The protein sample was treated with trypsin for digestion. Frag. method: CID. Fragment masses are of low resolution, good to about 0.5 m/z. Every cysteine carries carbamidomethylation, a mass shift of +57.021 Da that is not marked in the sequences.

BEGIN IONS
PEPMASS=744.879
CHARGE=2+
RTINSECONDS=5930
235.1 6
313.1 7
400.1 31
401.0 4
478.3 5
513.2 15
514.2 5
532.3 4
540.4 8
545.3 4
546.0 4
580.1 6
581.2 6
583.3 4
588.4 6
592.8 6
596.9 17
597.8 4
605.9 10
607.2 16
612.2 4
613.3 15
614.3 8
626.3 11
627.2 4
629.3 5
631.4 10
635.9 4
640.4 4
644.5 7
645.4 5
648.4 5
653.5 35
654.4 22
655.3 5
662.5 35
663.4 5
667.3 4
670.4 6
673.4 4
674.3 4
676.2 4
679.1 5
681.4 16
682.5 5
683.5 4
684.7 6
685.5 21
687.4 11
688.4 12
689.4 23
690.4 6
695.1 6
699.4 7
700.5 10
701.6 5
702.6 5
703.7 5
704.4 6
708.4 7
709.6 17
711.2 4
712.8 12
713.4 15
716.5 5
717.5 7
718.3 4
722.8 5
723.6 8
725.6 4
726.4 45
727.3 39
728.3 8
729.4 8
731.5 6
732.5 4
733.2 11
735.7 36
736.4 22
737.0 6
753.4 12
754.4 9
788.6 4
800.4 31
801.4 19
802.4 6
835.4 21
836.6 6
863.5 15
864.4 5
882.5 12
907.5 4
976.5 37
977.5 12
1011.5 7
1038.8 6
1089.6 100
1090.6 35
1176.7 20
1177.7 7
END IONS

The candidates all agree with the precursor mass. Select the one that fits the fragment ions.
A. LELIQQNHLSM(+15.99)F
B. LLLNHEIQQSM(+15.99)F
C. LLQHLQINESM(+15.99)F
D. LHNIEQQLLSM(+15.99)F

Best fit: D
b and y ions matched: 12 for A, 9 for B, 11 for C and 18 for D.

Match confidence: 99%
Fragment matches: 313.1 [y2 +M(+15.99)F], 400.1 [y3 +S], 513.2 [y4 +L], 626.3 [y5 +L], 754.4 [y6 +Q], 882.5 [y7 +Q], 1011.5 [y8 +E], 688.4 [y11++ +HNI], 478.3 [b4], 607.2 [b5 +E], 863.5 [b7 +QQ], 976.5 [b8 +L], 1089.6 [b9 +L], 1176.7 [b10 +S], 662.5 [b11++ +M(+15.99)], 717.5 [b6-H2O], 835.4 [a7], 735.7 [precursor-H2O++], 401.0 [y3 isotope], 514.2 [y4 isotope], 627.2 [y5 isotope], 977.5 [b8 isotope], 1090.6 [b9 isotope], 1177.7 [b10 isotope]